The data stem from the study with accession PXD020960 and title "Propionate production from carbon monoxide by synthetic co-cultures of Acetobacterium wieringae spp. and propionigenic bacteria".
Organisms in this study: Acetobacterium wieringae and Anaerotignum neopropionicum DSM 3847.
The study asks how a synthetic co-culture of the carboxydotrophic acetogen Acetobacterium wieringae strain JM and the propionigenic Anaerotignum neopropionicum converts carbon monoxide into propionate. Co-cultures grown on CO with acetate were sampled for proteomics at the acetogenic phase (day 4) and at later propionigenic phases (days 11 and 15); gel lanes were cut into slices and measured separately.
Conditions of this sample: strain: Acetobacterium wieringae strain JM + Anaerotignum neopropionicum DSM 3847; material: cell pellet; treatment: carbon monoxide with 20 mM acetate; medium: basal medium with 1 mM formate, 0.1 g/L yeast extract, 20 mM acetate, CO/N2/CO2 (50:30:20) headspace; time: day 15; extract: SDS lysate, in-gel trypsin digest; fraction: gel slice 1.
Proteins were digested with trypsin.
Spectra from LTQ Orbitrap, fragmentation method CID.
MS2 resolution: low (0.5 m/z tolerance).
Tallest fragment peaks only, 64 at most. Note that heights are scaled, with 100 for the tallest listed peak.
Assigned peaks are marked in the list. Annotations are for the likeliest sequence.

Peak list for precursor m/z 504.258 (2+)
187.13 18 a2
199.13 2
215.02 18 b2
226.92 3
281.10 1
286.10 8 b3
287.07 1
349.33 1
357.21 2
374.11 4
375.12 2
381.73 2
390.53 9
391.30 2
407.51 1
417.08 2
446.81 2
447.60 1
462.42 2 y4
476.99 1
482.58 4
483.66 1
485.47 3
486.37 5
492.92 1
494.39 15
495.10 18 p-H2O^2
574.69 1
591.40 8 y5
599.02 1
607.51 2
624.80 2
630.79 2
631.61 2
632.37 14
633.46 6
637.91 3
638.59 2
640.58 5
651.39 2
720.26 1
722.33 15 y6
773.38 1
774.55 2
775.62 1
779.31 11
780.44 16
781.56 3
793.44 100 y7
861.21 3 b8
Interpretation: TLAMEEVSK
Match probability: 99%
Intensity explained: 57%; Bond coverage: 5 of 8; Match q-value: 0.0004; Measured neutral mass: 1006.501 Da; Specificity: one end was not made by the enzyme; Residues the ladder does not order: T1-L2, E6-S8